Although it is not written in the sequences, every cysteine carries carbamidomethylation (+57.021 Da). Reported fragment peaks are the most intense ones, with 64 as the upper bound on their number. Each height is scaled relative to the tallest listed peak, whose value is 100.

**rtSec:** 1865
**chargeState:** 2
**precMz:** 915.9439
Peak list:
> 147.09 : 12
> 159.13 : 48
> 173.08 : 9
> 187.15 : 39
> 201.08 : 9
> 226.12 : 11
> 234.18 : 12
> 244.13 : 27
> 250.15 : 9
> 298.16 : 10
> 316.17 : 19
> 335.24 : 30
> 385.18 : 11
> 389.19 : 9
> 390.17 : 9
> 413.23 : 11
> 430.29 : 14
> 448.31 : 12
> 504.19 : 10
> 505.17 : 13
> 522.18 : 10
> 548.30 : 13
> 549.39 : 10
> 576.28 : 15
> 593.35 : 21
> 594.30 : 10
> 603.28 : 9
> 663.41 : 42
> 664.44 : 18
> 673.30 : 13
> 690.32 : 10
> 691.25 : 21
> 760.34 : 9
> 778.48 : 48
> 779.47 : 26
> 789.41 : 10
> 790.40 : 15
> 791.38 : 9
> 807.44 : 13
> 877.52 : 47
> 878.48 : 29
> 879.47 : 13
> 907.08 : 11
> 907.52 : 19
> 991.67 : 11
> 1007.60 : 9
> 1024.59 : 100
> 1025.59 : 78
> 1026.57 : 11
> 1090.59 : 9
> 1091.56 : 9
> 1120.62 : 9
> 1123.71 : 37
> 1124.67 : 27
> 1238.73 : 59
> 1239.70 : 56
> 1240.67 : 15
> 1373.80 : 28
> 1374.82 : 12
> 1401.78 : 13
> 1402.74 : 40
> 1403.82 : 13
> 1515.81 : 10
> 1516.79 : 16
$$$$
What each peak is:
y1+ 147.09
a2+ 159.13
b2+ 187.15
y2+ 234.18
b3-H2O+ 298.16
b3+ 316.17
y3+ 335.24
b4-NH3+ 413.23
b4+ 430.29
y4+ 448.31
y5+ 549.39
b5-NH3+ 576.28
b5+ 593.35
b5+ 13C 594.30
y7+ 663.41
y7+ 13C 664.44
b6-H2O+ 690.32
b6-NH3+ 691.25
y8+ 778.48
y8+ 13C 779.47
b7-H2O+ 789.41
b7-NH3+ 790.40
b7-NH3+ 13C 791.38
b7+ 807.44
y9+ 877.52
y9+ 13C 878.48
precursor-H2O++ 907.08
y10-NH3+ 1007.60
y10+ 1024.59
y10+ 13C 1025.59
y11+ 1123.71
y11+ 13C 1124.67
y12+ 1238.73
y12+ 13C 1239.70
y13+ 1401.78
y14+ 1515.81
Sequences that fit:
#1 SVENYDVFVDGGTITSK, probability 99%
Mods: none; Formula: C80H123N19O30; Theoretical neutral mass: 1829.8683 Da; Precursor error: +2.7 ppm; Backbone bonds with an ion: 14 of 16; Protein: L-threonylcarbamoyladenylate synthase (Nmar_1427, A9A3R1); Organism: Nitrosopumilus maritimus; Precursor neutral mass: 1829.873 Da

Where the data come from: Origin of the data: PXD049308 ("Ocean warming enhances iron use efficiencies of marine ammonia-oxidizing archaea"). The material is from Nitrosopumilus maritimus SCM1. Recorded for this sample: strain: SCM1; material: whole cells; medium: trace metal clean medium with 1 mM ammonia. Enzyme: trypsin. Instrument = Orbitrap Fusion. Expect fragment mass errors of up to 0.5 m/z.